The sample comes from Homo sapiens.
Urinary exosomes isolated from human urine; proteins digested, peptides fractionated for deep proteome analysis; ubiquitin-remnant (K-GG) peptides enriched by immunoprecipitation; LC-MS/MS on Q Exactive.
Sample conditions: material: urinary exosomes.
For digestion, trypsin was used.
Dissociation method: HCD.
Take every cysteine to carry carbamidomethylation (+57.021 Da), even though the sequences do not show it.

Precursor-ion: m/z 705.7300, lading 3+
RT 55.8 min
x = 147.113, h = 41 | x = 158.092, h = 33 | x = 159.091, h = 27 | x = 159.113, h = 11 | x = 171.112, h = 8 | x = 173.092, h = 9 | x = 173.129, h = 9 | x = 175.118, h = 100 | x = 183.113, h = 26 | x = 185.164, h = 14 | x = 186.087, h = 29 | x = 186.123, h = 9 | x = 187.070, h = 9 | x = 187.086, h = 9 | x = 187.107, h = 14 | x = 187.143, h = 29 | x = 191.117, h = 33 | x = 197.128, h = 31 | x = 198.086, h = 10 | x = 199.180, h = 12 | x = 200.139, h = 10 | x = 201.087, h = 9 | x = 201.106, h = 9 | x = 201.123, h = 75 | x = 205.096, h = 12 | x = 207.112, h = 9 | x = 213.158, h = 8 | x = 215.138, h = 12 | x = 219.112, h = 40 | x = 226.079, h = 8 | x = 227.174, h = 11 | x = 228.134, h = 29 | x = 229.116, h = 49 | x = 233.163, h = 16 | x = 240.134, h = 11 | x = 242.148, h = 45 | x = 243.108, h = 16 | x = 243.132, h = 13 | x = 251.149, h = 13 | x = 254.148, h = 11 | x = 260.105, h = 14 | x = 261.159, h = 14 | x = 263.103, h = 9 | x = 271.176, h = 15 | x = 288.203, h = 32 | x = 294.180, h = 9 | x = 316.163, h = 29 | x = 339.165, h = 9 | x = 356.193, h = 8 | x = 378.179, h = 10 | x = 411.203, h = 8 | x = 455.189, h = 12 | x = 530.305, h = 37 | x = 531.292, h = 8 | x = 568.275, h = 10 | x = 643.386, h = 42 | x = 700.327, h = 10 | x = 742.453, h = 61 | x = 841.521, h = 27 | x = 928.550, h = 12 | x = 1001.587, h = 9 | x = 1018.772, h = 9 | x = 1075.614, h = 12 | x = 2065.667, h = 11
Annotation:
y1+	175.118
y2+	288.203
y4+	530.305
y5+	643.386
y6+	742.453
y7+	841.521
y8+	928.550
y9+	1075.614
b2+	229.116
y1-NH3+	158.092
y2-NH3+	271.176
a2+	201.123
int INQ	356.193
Candidates:
1) LDIQGTGQ[Deamidated]LLFSVVINQLR | 0.50
2) LDIQ[Deamidated]GTGQLLFSVVINQLR | 0.40
3) LDIQGTGQLLFSVVINQLR at M+1 | 0.05
Protein: Polymeric immunoglobulin receptor (PIGR, P01833)